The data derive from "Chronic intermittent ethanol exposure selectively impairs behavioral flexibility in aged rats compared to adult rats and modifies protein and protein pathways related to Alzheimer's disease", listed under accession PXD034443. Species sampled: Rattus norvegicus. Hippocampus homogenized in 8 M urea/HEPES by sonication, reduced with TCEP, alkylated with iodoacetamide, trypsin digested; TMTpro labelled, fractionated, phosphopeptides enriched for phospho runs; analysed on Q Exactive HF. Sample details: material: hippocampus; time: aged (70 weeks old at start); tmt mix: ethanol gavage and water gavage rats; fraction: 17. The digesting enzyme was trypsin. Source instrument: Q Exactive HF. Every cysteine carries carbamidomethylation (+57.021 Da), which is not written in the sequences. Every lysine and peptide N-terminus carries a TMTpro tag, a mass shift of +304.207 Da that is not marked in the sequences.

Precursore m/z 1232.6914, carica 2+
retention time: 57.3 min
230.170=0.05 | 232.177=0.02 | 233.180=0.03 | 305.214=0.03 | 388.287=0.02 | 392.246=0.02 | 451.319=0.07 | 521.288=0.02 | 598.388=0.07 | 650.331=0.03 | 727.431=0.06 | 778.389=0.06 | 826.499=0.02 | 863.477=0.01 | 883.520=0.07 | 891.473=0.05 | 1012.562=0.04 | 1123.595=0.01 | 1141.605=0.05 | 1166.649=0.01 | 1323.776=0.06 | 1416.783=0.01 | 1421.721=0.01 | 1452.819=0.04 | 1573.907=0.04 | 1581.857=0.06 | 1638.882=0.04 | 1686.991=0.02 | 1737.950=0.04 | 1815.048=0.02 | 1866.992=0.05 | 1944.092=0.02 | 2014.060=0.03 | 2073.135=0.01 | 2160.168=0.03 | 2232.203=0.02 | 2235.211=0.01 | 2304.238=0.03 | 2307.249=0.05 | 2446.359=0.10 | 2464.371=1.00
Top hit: SEEQLKEEGVEFK, probability 0.99
Theoretical neutral mass: 2463.3679 Da
Matched intensity: 84%
Bonds covered: 12 of 12
Species: Rattus norvegicus
Explained peaks: y(1) +K 451.32 | y(2) +F 598.39 | y(3) +E 727.43 | y(4) +V 826.50 | y(5) +G 883.52 | y(6) +E 1012.56 | y(7) +E 1141.61 | y(8) +K 1573.91 | y(9) +L 1686.99 | y(10) +Q 1815.05 | y(11) +E 1944.09 | y(12) +E 2073.14 | b(1) +S 392.25 | b(2) +E 521.29 | b(3) +E 650.33 | b(4) +Q 778.39 | b(5) +L 891.47 | b(6) +K 1323.78 | b(7) +E 1452.82 | b(8) +E 1581.86 | b(9) +G 1638.88 | b(10) +V 1737.95 | b(11) +E 1866.99 | b(12) +F 2014.06 | y(7)-H2O 1123.60 | a(5) 863.48 | precursor 2464.37 | whole tag 305.21